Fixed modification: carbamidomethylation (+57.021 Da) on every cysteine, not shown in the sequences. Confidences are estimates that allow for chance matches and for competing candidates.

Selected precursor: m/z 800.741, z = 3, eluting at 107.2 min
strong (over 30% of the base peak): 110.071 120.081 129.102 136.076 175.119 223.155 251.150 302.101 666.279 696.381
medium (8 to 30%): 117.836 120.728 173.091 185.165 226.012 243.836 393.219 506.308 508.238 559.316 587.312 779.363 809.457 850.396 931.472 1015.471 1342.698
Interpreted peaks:
* 175.119 = y1+
* 559.316 = y5+
* 696.381 = y6+
* 809.457 = y7+
* 1342.698 = y12+
* 251.150 = b2+
* 393.219 = b4+
* 506.308 = b5+
* 223.155 = a2+
* 173.091 = int AT
* 110.071 = imm. H
* 120.081 = imm. F
* 136.076 = imm. Y
Sequence: HLAALYCGATSGFELIHGLVDR, probability 0.90
Bond coverage: 8 of 21
Observed mass: 2399.201 Da

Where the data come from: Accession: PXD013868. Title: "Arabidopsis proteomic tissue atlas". The sample is from Arabidopsis thaliana. The sample: strain: Columbia-0; genotype: wild type. Protein cleavage by trypsin. Instrument used: Q Exactive HF. Fragmentation used: HCD.